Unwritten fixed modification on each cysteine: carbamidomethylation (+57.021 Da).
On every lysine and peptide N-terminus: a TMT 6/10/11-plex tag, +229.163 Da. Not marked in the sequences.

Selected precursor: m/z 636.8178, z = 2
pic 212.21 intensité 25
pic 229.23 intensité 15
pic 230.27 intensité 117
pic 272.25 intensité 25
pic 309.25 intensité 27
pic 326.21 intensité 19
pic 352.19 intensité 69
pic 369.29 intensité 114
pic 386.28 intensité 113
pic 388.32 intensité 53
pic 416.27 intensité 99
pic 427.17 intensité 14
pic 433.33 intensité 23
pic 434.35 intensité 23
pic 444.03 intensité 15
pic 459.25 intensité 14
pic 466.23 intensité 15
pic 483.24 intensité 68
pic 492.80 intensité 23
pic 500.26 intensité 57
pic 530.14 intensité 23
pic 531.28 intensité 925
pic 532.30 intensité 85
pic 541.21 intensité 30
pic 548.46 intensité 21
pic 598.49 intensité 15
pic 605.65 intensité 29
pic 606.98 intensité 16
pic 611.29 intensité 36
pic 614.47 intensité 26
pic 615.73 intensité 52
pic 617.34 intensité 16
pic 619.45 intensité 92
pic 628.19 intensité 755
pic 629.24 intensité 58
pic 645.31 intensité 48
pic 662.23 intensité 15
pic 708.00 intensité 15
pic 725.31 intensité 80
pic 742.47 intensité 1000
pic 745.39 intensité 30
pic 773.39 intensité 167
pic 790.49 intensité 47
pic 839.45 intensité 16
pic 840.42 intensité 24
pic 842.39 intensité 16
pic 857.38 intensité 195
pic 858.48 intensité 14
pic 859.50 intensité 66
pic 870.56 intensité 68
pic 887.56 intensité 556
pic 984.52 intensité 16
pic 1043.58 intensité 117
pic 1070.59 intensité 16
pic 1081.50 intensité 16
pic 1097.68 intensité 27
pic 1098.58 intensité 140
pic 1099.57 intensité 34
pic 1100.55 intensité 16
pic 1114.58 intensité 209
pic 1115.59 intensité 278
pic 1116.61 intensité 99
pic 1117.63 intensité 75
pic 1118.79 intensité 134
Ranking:
  WDNQNPNR (prob. 0.99)
Formula: C51[13C]4H82N17[15N]O17
Backbone bonds with an ion: 7 of 7
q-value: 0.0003
Protein: 77 kDa echinoderm microtubule-associated protein (PAPYR_3191, A0ABQ8UN01)
Order taken from the database: none
Labelled peaks: y2-NH3 (272.25), y3-NH3 (369.29), y3 (386.28), a1 (388.32), b1 (416.27), y4-NH3 (483.24), y4 (500.26), b2 (531.28), b2 isotope (532.30), y5-NH3 (611.29), a3 (617.34), b3 (645.31), y6-NH3 (725.31), y6 (742.47), a4 (745.39), b4 (773.39), y7-NH3 (840.42), y7 (857.38), y7 isotope (858.48), a5 (859.50), b5-NH3 (870.56), b5 (887.56), b6 (984.52), b7 (1098.58), b7 isotope (1099.57)

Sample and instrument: The sample material stems from Paratrimastix pyriformis. Sample details: material: cells; tmt channels: differential centrifugation subcellular fractions (LOPIT). Digestion of the proteins employed trypsin. The peptide ions were fragmented by CID; the mass spectrometer was Orbitrap Fusion. Fragments were measured at unit resolution, so match them within 0.5 m/z.